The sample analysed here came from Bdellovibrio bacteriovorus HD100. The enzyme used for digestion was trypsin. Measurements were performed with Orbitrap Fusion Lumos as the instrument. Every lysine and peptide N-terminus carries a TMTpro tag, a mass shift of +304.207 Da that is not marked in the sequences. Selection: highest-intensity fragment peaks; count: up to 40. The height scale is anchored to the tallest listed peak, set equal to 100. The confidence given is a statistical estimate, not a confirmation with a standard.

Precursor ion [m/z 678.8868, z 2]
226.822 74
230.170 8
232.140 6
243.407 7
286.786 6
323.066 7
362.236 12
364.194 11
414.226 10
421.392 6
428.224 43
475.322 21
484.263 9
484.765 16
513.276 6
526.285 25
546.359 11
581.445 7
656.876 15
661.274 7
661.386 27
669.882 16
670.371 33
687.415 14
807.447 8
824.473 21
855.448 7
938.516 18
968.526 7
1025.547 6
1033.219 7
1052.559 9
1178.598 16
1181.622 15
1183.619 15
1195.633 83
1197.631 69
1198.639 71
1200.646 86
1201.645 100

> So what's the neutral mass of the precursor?
By the relation M = (m/z − 1.00728) × 2, M is 1355.759 Da.

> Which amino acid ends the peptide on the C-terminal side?
Arginine, i.e. R.

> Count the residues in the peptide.
Number of residues: 9.

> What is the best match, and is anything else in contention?
NNHGQITIR
Reliability: 0.99

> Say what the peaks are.
428.224: b5++ | 526.285: b7-H2O++ | 824.473: y7 | 938.516: y8 | 669.882: p-H2O++ | 484.765: b6++ | 687.415: y6 | 364.194: b4++ | 807.447: y7-NH3 | 855.448: b5 | 968.526: b6